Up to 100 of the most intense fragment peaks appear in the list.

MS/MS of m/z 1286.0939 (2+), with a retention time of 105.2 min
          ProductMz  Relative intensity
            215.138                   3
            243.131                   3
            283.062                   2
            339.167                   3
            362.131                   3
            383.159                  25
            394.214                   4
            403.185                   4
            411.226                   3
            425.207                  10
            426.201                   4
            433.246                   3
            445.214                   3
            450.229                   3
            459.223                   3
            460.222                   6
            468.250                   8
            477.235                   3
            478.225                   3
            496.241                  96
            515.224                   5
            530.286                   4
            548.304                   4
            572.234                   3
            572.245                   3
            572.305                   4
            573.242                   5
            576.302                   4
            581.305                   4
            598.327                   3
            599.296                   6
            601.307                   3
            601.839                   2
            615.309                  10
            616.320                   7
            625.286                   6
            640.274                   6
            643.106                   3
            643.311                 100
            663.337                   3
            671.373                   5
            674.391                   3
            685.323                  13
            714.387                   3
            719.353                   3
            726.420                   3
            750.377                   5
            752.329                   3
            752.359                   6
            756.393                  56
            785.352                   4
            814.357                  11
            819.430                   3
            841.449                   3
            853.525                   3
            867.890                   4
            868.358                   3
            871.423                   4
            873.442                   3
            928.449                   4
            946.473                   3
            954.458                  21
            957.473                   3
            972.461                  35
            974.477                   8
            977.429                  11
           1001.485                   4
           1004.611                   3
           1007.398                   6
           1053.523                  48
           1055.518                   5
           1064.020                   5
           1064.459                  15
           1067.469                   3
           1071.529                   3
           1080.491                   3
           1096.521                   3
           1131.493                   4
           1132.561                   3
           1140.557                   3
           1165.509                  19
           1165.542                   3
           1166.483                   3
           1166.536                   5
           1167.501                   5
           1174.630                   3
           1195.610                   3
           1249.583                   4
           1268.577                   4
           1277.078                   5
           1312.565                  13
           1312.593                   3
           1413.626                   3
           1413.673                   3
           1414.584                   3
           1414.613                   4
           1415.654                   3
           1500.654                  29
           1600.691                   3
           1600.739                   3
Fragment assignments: 425.207: y3 +DYK; 572.234: y4 +M[Oxidation]; 685.323: y5 +L; 814.357: y6 +E; 977.429: y7 +Y; 1064.459: y8 +S; 1165.509: y9 +T; 1312.565: y10 +F; 1413.626: y11 +T; 1500.654: y12 +S; 383.159: b4; 496.241: b5 +L; 643.311: b6 +F; 756.393: b7 +L; 871.423: b8 +D; 972.461: b9 +T; 1071.529: b10 +V; 478.225: b5-H2O; 954.458: b9-H2O; 1053.523: b10-H2O; 1140.557: b11-H2O; 1277.078: parent-H2O^2; 403.185: DTVS internal; 477.235: FLDT internal
Call: [Gln->pyro-Glu]-QAAELFLDTVSTFTSYELM[Oxidation]DYK
Est. probability: 99%
PTMs: cyclisation to pyroglutamate on the N-terminus and oxidation on M19; Elemental formula: C117H171N23O40S; Calculated monoisotopic mass: 2570.1774 Da; Error: -1.6 ppm; Explained intensity: 64%; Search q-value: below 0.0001; Protein: 26S proteasome non-ATPase regulatory subunit 6 (PSMD6, Q15008); Protein positions: 196-217; Taxon: Homo sapiens; Observed mass: 2570.173 Da; Order not shown by the fragments: Q1-E4, D20-K22

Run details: Sample source (organism): Homo sapiens. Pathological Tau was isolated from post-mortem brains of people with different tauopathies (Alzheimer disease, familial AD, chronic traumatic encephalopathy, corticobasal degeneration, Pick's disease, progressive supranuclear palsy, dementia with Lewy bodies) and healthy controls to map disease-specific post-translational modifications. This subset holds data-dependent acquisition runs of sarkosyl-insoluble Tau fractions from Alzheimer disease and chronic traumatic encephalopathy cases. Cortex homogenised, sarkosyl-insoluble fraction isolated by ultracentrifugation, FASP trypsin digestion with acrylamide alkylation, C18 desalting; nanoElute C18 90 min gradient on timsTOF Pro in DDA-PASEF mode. Conditions of this sample: material: cerebral cortex; clinical group: chronic traumatic encephalopathy; extract: sarkosyl-insoluble fraction. Enzymatic digestion was performed using trypsin. Spectra were acquired on timsTOF Pro.